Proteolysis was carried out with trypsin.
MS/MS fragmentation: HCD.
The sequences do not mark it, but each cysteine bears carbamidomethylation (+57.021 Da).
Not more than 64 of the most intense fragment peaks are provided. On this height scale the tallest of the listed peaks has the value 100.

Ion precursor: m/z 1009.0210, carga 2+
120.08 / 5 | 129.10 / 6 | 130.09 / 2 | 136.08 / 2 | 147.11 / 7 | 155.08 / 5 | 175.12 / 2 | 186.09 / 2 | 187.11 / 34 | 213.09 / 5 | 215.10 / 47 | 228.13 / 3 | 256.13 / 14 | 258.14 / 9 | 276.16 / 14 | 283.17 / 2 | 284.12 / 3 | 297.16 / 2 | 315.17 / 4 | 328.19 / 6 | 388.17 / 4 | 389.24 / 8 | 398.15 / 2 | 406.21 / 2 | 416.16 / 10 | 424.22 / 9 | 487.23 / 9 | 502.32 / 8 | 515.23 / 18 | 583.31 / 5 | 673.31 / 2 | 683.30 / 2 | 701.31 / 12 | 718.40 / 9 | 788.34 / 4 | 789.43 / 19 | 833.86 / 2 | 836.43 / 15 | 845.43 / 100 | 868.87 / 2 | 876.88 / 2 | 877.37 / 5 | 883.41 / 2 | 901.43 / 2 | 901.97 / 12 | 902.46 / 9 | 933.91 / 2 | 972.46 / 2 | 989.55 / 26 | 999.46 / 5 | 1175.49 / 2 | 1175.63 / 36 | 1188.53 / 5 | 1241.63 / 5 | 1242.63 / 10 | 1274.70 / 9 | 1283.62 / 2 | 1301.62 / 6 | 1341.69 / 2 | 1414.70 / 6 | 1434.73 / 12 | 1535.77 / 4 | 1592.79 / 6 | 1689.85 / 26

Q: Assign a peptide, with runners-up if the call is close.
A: DVLPGTCVWSIASELIEK
Match confidence: 0.99
Other candidates: none

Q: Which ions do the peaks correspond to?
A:
y1	147.11
y2	276.16
y3	389.24
y4	502.32
y6	718.40
y7	789.43
y9	989.55
y10	1175.63
y11	1274.70
y12	1434.73
y13	1535.77
y14	1592.79
y15	1689.85
y15(2+)	845.43
y16(2+)	901.97
b2	215.10
b3	328.19
b6	583.31
y1-18	129.10
y1-17	130.09
y2-18	258.14
y15-18(2+)	836.43
a2	187.11
PG internal	155.08
PGT internal	256.13
PGTC internal	416.16
PGTCV internal	515.23
PGTCVW internal	701.31

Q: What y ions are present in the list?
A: y1, y2, y3, y4, y6, y7, y9, y10, y11, y12, y13, y14, y15 and y16.

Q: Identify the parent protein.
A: Myeloid differentiation primary response protein MyD88 (MYD88, Q99836), residues 197 to 214.

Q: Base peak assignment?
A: That's y15(2+) at m/z 845.43, in other words the last 15 residues (PGTCVWSIASELIEK), charge 2+.

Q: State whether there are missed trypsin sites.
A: No missed sites.